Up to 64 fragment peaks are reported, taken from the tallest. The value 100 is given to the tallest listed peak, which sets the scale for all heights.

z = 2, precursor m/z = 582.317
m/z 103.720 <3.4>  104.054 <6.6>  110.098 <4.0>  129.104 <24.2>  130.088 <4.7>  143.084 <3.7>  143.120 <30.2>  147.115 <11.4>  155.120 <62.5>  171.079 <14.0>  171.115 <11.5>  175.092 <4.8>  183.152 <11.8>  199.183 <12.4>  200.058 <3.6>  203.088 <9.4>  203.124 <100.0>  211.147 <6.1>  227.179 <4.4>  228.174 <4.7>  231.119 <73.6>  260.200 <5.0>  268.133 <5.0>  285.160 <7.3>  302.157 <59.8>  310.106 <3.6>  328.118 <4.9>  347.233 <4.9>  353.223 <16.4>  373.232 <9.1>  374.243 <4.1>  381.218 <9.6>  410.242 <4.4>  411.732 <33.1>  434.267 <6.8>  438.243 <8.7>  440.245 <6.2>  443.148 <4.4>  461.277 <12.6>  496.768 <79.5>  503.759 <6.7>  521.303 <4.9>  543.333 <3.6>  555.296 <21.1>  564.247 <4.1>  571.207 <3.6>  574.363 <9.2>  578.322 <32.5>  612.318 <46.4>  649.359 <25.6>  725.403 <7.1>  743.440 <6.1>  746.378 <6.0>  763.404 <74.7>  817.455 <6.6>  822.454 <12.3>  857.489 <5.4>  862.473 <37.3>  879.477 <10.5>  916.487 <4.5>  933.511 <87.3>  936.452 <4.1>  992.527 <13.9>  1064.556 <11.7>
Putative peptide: VMAVNAGSSSLK
Posterior probability: 99%
Modified residues: none | Elemental formula: C48H86N14O17S | Calculated mass: 1162.6016 Da | Bonds covered: 11 of 11 | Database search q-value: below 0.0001 | Observed mass: 1162.619 Da
Explained peaks: {"M immonium": 104.054, "y1-H2O": 129.104, "y1-NH3": 130.088, "internal-AV-CO": 143.120, "y1": 147.115, "internal-AV": 171.115, "internal-MA-CO": 175.092, "internal-MA": 203.088, "a2": 203.124, "b2": 231.119, "y2": 260.200, "internal-AVN": 285.160, "b3": 302.157, "y3": 347.233, "y4": 434.267, "y5": 521.303, "y6": 578.322, "y7": 649.359, "y8-NH3": 746.378, "y8": 763.404, "y9": 862.473, "y10-NH3": 916.487, "y10": 933.511, "y11": 1064.556}

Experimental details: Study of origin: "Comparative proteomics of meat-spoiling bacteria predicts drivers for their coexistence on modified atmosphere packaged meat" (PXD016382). The sample: material: bacterial cells; medium: meat simulation medium; time: exponential growth phase. The digestion used trypsin. The fragmentation method was HCD, and the measurements were made on Q Exactive HF-X.